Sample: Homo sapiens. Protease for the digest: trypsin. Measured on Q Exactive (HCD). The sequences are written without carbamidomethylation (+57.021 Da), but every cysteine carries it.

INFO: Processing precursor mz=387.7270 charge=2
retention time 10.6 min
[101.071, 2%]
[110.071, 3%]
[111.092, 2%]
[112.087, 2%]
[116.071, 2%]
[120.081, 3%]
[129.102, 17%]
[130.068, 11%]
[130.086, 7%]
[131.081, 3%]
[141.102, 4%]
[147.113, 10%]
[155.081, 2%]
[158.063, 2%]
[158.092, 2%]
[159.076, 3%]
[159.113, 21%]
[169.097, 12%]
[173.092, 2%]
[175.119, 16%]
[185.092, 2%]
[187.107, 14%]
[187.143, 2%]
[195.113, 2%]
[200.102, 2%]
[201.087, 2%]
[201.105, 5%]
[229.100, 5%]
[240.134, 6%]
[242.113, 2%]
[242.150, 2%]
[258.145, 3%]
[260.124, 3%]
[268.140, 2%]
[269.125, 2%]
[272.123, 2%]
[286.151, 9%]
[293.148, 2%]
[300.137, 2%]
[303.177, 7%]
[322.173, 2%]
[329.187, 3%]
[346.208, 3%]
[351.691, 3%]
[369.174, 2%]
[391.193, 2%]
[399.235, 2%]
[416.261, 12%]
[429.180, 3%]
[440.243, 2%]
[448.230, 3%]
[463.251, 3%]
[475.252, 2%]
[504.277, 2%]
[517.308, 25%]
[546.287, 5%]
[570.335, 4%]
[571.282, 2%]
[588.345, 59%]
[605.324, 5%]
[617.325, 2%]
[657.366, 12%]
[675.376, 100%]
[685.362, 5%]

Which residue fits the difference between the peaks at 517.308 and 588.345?
Between the peaks lies a gap of 71.037, matching alanine (A), for which the residue mass is 71.037.

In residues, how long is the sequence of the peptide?
The peptide is 7 residues long.

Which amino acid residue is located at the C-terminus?
Arginine [R].

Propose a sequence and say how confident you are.
VSATIQR
Confidence: 0.99

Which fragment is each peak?
y6	675.376
y5	588.345
y4	517.308
a2	159.113
y1	175.119
b2	187.107
y6-H2O	657.366
y3	416.261
b2-H2O	169.097
y2-NH3	286.151
y2	303.177
b3-H2O	240.134
y5-H2O	570.335
y6-H2O^2	329.187
int SA-CO	131.081
b3	258.145
int SA	159.076
int SAT	260.124
imm Q	101.071
y3-NH3	399.235
int IQ	242.150
imm R-NH3	112.087
int AT	173.092
y1-NH3	158.092
int SAT-H2O	242.113
int AT-H2O	155.081

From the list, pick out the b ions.
b2 and b3.

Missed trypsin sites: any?
No, none.

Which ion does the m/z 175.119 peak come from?
What appears at m/z 175.119 is y1, namely the last residue (R), charge 1+.